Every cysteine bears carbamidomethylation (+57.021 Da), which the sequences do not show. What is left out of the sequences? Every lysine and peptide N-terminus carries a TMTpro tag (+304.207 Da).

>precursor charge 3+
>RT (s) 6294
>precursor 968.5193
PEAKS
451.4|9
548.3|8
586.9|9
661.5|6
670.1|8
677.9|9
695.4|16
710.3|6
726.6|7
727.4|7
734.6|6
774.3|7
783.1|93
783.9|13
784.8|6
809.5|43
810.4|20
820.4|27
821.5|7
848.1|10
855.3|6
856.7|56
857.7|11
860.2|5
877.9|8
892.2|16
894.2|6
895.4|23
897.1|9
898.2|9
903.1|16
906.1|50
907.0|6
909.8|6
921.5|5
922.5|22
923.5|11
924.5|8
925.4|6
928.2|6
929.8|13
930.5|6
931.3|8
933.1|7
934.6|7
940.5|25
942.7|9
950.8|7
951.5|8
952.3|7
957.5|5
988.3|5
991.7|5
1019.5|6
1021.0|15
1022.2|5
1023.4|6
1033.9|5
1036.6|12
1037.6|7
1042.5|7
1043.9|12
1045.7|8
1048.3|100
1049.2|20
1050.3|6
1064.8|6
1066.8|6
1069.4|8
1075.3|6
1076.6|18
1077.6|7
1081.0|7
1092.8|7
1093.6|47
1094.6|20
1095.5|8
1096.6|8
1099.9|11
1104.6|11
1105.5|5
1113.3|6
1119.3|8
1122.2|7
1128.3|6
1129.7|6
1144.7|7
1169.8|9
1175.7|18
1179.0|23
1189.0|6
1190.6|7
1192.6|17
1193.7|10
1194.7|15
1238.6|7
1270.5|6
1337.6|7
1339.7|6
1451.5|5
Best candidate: VEGTEPTTAFNLFVGNLNFN(-17.03)K [65%]; VEGTEPTTAFNLFVGNLN(-17.03)FNK [10%]
The peaks do not settle the modification site.
Observed mass: 2902.536 Da
What each peak is for the first candidate: 451.4 is y1, 548.3 is y2, 695.4 is y3, 783.1 is b12++, 809.5 is y4, 810.4 is y4 M+1, 820.4 is b5, 821.5 is b5 M+1, 856.7 is b13++, 897.1 is b14-H2O++, 906.1 is b14++, 922.5 is y5, 923.5 is y5 M+1, 1019.5 is y6-NH3, 1036.6 is y6, 1037.6 is y6 M+1, 1042.5 is y16++, 1048.3 is b17++, 1076.6 is y7-NH3, 1077.6 is y7-NH3 M+1, 1093.6 is y7, 1094.6 is y7 M+1, 1175.7 is y8-NH3, 1190.6 is b9, 1192.6 is y8, 1193.7 is y8 M+1, 1337.6 is b10, 1339.7 is y9

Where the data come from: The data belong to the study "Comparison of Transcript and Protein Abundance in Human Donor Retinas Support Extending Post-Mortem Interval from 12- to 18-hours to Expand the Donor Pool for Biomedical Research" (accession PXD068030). The sample is from Homo sapiens. Proteins were cut into peptides with trypsin. Data were collected with CID fragmentation on Orbitrap Eclipse. Expect fragment mass errors of up to 0.5 m/z.